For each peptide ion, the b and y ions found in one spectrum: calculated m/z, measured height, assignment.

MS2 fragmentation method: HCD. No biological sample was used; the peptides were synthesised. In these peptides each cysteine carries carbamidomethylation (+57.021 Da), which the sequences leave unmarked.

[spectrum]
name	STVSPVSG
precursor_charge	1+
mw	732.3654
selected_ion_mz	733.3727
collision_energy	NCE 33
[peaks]
359.19 / 999 y4, 446.22 / 340 y5, 288.16 / 150 b3, 375.19 / 150 b4, 189.09 / 100 b2, 262.14 / 90 y3,
472.24 / 90 b5, 163.07 / 50 y2, 571.31 / 50 b6

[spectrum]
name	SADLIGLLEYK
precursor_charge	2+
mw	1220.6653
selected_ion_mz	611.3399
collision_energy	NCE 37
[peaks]
274.10 / 999 b3, 722.41 / 519 y6, 310.18 / 340 y2, 159.08 / 300 b2, 835.49 / 250 y7, 387.19 / 170 b4,
552.30 / 150 y4, 439.22 / 120 y3, 147.11 / 80 y1, 1063.60 / 80 y9, 948.58 / 60 y8, 665.39 / 50 y5

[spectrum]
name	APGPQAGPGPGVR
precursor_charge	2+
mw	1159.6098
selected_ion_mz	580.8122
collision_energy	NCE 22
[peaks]
496.77 / 999 y11²⁺, 545.29 / 769 y12²⁺, 639.36 / 340 y7, 468.26 / 300 y10²⁺, 582.34 / 220 y6, 522.27 / 190 b6,
992.53 / 160 y11, 710.39 / 120 y8, 169.10 / 100 b2, 579.29 / 90 b7, 175.12 / 70 y1, 451.23 / 70 b5,
986.51 / 50 b12, 226.12 / 40 b3, 428.26 / 30 y4, 935.51 / 30 y10, 838.45 / 20 y9

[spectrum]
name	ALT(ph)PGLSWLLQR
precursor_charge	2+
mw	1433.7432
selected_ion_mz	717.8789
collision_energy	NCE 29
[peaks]
1069.62 / 999 y9, 535.31 / 559 y9²⁺, 802.46 / 420 y6, 366.14 / 320 b3, 715.42 / 190 y5, 915.54 / 180 y7,
972.56 / 170 y8, 185.13 / 110 b2, 529.35 / 110 y4, 416.26 / 100 y3, 303.18 / 80 y2, 175.12 / 70 y1

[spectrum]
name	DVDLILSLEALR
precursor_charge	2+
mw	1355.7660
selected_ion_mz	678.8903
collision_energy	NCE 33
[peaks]
801.48 / 999 y7, 330.13 / 809 b3, 688.40 / 629 y6, 914.57 / 480 y8, 443.21 / 410 b4, 215.10 / 200 b2,
601.37 / 190 y5, 1142.68 / 190 y10, 488.28 / 120 y4, 175.12 / 110 y1, 359.24 / 100 y3, 556.30 / 100 b5,
1027.65 / 80 y9, 288.20 / 40 y2

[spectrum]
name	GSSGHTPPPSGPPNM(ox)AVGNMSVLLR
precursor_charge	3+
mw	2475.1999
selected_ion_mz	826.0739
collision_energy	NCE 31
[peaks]
889.49 / 999 y8, 527.22 / 539 b6, 988.56 / 500 y9, 1059.60 / 370 y10, 757.89 / 350 y14²⁺, 962.43 / 320 b11,
175.12 / 180 y1, 587.39 / 140 y5, 426.17 / 120 b5, 718.43 / 110 y6, 832.47 / 110 y7, 945.42 / 110 b20²⁺,
1417.73 / 110 y13, 401.29 / 80 y3, 530.25 / 70 b12²⁺, 926.97 / 70 y18²⁺, 288.20 / 60 y2, 975.50 / 60 y19²⁺,
1206.63 / 60 y11, 1320.68 / 60 y12, 500.36 / 50 y4, 624.27 / 50 b7, 635.79 / 50 b14²⁺, 905.41 / 50 b10,
481.72 / 40 b11²⁺, 709.37 / 40 y13²⁺, 721.33 / 40 b8, 744.83 / 40 b16²⁺, 312.64 / 30 b7²⁺, 786.41 / 30 y15²⁺,
794.36 / 30 b17²⁺

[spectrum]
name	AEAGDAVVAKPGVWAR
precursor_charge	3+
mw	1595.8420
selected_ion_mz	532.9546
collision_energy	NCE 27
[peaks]
698.89 / 999 y14²⁺, 201.09 / 529 b2, 663.37 / 300 y13²⁺, 685.38 / 240 y6, 492.29 / 160 y9²⁺, 577.35 / 120 y11²⁺,
541.83 / 110 y10²⁺, 884.51 / 80 y8, 272.12 / 60 b3, 634.86 / 60 y12²⁺, 763.41 / 60 y15²⁺, 983.58 / 60 y9,
442.76 / 40 y8²⁺, 813.47 / 40 y7, 343.19 / 30 y6²⁺, 407.24 / 30 y7²⁺, 175.12 / 10 y1, 432.24 / 10 y3,
444.17 / 10 b5

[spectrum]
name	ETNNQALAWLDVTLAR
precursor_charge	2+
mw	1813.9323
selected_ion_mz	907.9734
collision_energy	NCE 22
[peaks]
1044.58 / 999 y9, 973.55 / 959 y8, 787.47 / 569 y7, 1157.67 / 549 y10, 1228.70 / 450 y11, 674.38 / 420 y6,
460.29 / 300 y4, 842.40 / 230 b8, 587.24 / 220 b5, 658.28 / 210 b6, 771.36 / 210 b7, 246.16 / 160 y2,
359.24 / 130 y3, 1028.48 / 130 b9, 559.36 / 110 y5, 792.93 / 110 y14²⁺, 175.12 / 100 y1, 1356.76 / 100 y12,
1141.56 / 80 b10, 459.18 / 70 b4, 1355.66 / 50 b12, 1470.81 / 40 y13, 345.14 / 30 b3, 1256.59 / 30 b11,
735.91 / 20 y13²⁺, 1456.71 / 20 b13, 1584.85 / 20 y14, 678.89 / 10 y12²⁺, 1640.83 / 10 b15

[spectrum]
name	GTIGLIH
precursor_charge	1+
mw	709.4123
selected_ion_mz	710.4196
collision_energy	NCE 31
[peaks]
156.08 / 999 y1, 269.16 / 749 y2, 329.18 / 420 b4, 442.27 / 360 b5, 439.27 / 190 y4, 382.24 / 90 y3,
555.35 / 70 b6, 552.35 / 60 y5, 272.16 / 40 b3